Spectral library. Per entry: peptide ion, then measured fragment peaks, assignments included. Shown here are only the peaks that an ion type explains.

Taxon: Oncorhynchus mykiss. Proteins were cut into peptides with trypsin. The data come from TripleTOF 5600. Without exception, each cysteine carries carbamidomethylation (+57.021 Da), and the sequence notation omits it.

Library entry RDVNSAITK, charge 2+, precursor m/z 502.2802
215.104 11 internal DV
215.140 33 internal IT
230.153 96 y2-H2O+
231.135 33 y2-NH3+
248.162 435 y2+
255.112 27 b2-NH3+
313.157 27 b6-H2O++
361.244 42 y3+
371.205 94 b3+
429.235 57 b8++
432.290 33 y4+
485.250 141 b4+
554.274 136 b5-H2O+
572.277 282 b5+
615.319 240 a6+
626.296 54 b6-NH3+
643.316 999 b6+
728.404 538 a7+
739.372 44 b7-NH3+
756.402 677 b7+
829.454 159 y8-H2O+
857.447 327 b8+
Probability correct: 99%

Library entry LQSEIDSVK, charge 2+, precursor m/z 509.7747
225.124 57 b2-NH3+
242.148 125 b2+
246.180 10 y2+
333.216 53 y3+
444.229 64 y8-H2O++
448.236 86 y4+
453.238 16 y8++
561.320 70 y5+
672.350 10 y6-H2O+
690.358 59 y6+
759.386 39 y7-H2O+
777.398 999 y7+
887.431 22 y8-H2O+
888.427 187 y8-NH3+
905.457 70 y8+
Probability correct: 99%